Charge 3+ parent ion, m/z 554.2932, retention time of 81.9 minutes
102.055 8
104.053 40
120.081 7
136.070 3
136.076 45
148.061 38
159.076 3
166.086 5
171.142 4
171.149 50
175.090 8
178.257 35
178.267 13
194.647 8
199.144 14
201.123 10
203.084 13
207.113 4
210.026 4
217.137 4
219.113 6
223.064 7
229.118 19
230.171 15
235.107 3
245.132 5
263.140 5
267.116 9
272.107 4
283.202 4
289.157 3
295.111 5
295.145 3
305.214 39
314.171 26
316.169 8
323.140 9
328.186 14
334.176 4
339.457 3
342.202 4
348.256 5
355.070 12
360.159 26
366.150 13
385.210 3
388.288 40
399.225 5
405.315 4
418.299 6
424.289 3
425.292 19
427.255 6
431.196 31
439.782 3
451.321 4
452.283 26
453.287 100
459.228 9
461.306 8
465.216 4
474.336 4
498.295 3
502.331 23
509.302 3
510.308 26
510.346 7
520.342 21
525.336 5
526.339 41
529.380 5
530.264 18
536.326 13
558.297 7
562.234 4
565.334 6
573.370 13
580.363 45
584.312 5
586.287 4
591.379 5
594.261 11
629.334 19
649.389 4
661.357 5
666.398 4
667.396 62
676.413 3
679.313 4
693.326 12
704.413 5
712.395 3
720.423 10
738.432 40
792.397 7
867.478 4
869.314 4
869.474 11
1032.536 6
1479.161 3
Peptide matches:
1) VVDLMAYMASK[TMTpro]E (confidence 99%)
Modified residues: a TMTpro tag on K11 | Elemental formula: C67[13C]7H122N14[15N]2O22S2 | Monoisotopic mass: 1659.8537 Da | Mass error: +2.5 ppm | Matched intensity: 45% | Bonds covered: 10 of 11 | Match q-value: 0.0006 | Observed mass: 1659.858 Da | Residues the ladder does not order: none
Fragment matches:
- 102.055: imm(E)
- 104.053: imm(M)
- 136.076: imm(Y)
- 148.061: y1
- 171.149: a2
- 199.144: b2
- 305.214: tag ion
- 314.171: b3
- 316.169: internal LMA
- 328.186: internal VDL
- 360.159: internal DLM
- 366.150: internal MAY
- 427.255: b4
- 431.196: internal DLMA
- 459.228: internal VDLM
- 558.297: b5
- 573.370: internal ASK[TMTpro]-H2O
- 580.363: y2
- 591.379: internal ASK[TMTpro]
- 629.334: b6
- 649.389: y3-H2O
- 667.396: y3
- 720.423: y4-H2O
- 738.432: y4
- 792.397: b7
- 869.474: y5
- 1032.536: y6

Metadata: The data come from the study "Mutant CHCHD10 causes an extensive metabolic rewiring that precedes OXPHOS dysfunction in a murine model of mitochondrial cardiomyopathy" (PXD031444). Sample organism: Mus musculus. Sample details: material: heart. Proteins were digested with trypsin. How were the spectra acquired? On Orbitrap Fusion Lumos, using HCD.